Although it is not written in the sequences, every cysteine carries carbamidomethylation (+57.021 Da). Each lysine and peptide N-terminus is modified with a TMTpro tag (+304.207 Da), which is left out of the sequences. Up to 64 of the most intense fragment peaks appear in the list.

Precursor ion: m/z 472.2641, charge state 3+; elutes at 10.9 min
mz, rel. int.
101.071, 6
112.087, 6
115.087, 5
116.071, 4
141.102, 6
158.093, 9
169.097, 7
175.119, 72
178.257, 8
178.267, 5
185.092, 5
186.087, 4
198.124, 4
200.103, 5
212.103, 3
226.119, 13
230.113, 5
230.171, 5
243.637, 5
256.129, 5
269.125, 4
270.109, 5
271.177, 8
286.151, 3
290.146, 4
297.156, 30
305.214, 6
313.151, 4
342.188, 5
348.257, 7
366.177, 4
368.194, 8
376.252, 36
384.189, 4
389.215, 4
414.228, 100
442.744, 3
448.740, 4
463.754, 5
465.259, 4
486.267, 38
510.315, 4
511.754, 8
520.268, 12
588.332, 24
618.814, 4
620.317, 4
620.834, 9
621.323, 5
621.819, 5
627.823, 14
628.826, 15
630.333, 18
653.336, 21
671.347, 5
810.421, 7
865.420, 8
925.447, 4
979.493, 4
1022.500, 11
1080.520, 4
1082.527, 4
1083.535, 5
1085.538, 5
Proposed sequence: APN(+0.98)GQRPVDR (99%)
PTMs: deamidation on N3 | Calculated mass: 1413.7649 Da | Precursor mass error: +3.9 ppm | Matched intensity: 58% | From protein: Lysophosphatidic acid phosphatase type 6 (Acp6, Q8BP40) | Residues: 29-38 | Taxon: Mus musculus | Measured neutral mass: 1413.770 Da | Residues whose order the peaks leave open: P2-N3, G4-R6
Fragment annotation:
101.07,Q immonium
112.09,R-NH3 immonium
158.09,y1-NH3
175.12,y1
186.09,GQ internal
243.64,y4^2
270.11,PN(+0.98)G internal
290.15,y2
305.21,whole tag
342.19,GQR internal
348.26,a1
376.25,b1
389.22,y3
414.23,y7^2
465.26,b6^2
486.27,y4
511.75,y9-NH3^2
520.27,y9^2
588.33,b3
620.83,b9^2
810.42,y7-NH3
925.45,y8-NH3
1022.50,y9-NH3

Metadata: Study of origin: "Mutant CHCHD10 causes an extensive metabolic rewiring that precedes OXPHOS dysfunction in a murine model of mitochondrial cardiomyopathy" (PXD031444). Sample: Mus musculus. Recorded for this sample: material: heart. The digestion used trypsin. Mass spectrometer Orbitrap Fusion Lumos, fragmentation HCD.